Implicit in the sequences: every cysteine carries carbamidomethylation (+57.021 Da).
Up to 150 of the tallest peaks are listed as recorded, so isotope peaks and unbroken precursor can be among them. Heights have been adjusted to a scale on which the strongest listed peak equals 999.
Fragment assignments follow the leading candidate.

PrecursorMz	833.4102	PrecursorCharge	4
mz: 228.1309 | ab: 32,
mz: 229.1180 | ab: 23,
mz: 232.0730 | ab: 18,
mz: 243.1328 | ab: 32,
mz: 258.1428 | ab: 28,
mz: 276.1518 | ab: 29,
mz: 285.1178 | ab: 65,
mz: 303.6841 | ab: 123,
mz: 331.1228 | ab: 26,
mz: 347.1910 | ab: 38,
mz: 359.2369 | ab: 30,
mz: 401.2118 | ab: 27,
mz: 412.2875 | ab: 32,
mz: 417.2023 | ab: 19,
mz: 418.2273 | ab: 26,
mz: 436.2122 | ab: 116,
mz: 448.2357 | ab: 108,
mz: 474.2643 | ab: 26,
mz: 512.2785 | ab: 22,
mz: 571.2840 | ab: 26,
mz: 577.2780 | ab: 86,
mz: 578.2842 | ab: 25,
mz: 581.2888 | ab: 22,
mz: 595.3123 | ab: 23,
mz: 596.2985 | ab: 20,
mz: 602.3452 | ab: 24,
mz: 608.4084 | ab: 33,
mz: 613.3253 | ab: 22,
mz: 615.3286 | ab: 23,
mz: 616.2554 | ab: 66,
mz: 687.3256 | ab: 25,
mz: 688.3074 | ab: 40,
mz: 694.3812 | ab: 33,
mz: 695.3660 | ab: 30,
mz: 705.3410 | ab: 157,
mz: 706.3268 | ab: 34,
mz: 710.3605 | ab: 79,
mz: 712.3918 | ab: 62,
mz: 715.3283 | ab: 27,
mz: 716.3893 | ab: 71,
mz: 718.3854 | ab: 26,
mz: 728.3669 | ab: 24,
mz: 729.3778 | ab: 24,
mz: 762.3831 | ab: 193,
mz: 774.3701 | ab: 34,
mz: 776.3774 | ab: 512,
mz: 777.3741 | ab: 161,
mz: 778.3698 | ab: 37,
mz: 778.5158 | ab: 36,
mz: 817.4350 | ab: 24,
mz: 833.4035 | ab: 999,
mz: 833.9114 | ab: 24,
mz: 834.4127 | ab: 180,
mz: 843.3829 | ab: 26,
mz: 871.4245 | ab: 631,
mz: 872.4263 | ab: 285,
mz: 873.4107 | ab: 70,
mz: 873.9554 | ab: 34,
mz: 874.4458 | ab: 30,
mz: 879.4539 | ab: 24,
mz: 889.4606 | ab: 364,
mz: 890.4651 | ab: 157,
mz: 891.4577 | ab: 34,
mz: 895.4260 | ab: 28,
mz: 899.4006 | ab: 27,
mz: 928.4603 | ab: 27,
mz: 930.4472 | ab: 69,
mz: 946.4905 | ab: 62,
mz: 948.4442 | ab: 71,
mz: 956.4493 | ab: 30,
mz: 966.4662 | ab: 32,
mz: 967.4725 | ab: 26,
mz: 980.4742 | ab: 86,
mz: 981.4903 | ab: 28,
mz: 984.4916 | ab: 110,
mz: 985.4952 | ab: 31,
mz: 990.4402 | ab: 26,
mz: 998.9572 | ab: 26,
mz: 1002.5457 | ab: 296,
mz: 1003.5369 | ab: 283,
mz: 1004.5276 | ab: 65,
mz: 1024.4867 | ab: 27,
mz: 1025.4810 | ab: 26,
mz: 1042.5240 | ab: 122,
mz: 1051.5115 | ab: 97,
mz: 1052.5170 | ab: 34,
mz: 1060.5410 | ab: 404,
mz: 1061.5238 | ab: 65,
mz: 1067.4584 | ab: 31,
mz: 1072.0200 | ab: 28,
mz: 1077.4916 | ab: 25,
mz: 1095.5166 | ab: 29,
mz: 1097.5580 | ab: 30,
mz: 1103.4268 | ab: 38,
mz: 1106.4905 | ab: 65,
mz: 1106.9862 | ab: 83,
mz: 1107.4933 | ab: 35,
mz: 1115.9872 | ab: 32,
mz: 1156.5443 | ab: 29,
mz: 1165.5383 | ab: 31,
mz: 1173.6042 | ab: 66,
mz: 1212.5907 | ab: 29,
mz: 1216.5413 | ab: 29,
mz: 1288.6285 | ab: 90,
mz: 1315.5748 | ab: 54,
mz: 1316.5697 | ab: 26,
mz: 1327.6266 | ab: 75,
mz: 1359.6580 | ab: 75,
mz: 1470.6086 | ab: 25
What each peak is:
m/z 276.1518: y2+
m/z 347.1910: y3+
m/z 448.2357: y4+
m/z 577.2780: y5+
m/z 705.3410: y6+
m/z 776.3774: y7+
m/z 889.4606: y8+
m/z 1002.5457: y9+
m/z 243.1328: b2+
m/z 728.3669: b6+
m/z 1095.5166: b9+
m/z 258.1428: y2-H2O+
m/z 687.3256: y6-H2O+
m/z 688.3074: y6-NH3+
m/z 710.3605: b6-H2O+
m/z 930.4472: b8-H2O+
m/z 899.4006: b15-NH3++
m/z 998.9572: b17-H2O++
m/z 1106.4905: b19-H2O++
m/z 1156.5443: b20-NH3++
m/z 1212.5907: b21-H2O++
m/z 833.4035: precursor++++
m/z 578.2842: y5+ isotope
m/z 777.3741: y7+ isotope
m/z 890.4651: y8+ isotope
m/z 1106.9862: b19-H2O++ isotope
m/z 1107.4933: b19-H2O++ 2nd isotope
Peptide call: ELEDKLGYFDEMKESLSQSVILAQETAEK
Assignment confidence: 90%
Modified residues: none; Molecular formula: C145H232N34O53S; Precursor mass error: -3.2 ppm; Explained intensity: 41%; Cleavages seen: 11 of 28; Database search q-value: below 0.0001; Protein's organism: Streptococcus mutans; Measured neutral mass: 3329.612 Da; Stretches of unproven order: E1-L2, E3-L6, G7-F9, D10-V20, E28-K29
Apparently also in the isolation window: VNGQLTVSENVADLGGLACALEAAK, charge 3, m/z 834.09; its peaks: y4+ 418.2273, b5+ 512.2785, y6+ 602.3452, b6+ 613.3253, b7+ 712.3918, y7+ 762.3831, y11+ 1060.5410

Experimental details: The sample was taken from Streptococcus mutans serotype C. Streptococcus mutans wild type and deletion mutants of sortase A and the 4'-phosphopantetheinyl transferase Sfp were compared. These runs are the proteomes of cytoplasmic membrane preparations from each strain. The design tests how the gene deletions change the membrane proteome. The sample: material: cytoplasmic membrane; medium: Terleckyj defined medium; genotype: wild type. The peptides come from proteins digested with trypsin. Measured on Q Exactive HF.